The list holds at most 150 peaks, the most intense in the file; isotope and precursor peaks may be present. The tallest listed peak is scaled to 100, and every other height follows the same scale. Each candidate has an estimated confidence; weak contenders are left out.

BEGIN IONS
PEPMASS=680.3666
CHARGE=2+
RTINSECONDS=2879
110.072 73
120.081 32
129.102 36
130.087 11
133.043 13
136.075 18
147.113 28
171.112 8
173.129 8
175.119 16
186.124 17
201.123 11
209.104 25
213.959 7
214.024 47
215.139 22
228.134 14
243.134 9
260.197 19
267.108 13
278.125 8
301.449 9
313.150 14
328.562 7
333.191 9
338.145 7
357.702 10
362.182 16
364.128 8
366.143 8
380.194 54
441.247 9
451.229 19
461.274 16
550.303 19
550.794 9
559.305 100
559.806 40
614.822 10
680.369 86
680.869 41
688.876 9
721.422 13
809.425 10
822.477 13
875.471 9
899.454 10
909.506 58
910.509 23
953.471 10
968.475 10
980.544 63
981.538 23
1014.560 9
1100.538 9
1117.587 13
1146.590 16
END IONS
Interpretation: LEHASTFLSNLK - very strong, 99%
Modified residues: none
Molecular formula: C61H98N16O19
Monoisotopic mass: 1358.7194 Da
Precursor error: -0.6 ppm
Share of listed intensity explained: 76%
Bond coverage: 8 of 11
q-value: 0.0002
Measured neutral mass: 1358.719 Da
Fragment ions:
110.072 → imm. H
120.081 → imm. F
129.102 → y(1)-H2O
130.087 → y(1)-NH3
147.113 → y(1)
173.129 → LS-CO internal
201.123 → LS internal
209.104 → HA internal
215.139 → a(2)
228.134 → NL internal
243.134 → b(2)
260.197 → y(2)
267.108 → EH internal
338.145 → EHA internal
362.182 → b(3)-H2O
380.194 → b(3)
451.229 → b(4)
461.274 → y(4)
550.303 → y(10)-H2O++
550.794 → y(10)-NH3++
559.305 → y(10)++
559.806 → y(10)++ iso1
614.822 → y(11)-H2O++
680.369 → prec++
680.869 → prec++ iso1
721.422 → y(6)
822.477 → y(7)
899.454 → b(8)
909.506 → y(8)
910.509 → y(8) iso1
968.475 → b(9)-H2O
980.544 → y(9)
1100.538 → b(10)
1117.587 → y(10)

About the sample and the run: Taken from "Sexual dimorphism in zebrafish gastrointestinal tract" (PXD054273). Sample species: Danio rerio. Sample conditions: material: gastrointestinal tract. Digestion enzyme: trypsin. MS instrument: Q Exactive HF | fragmentation: HCD.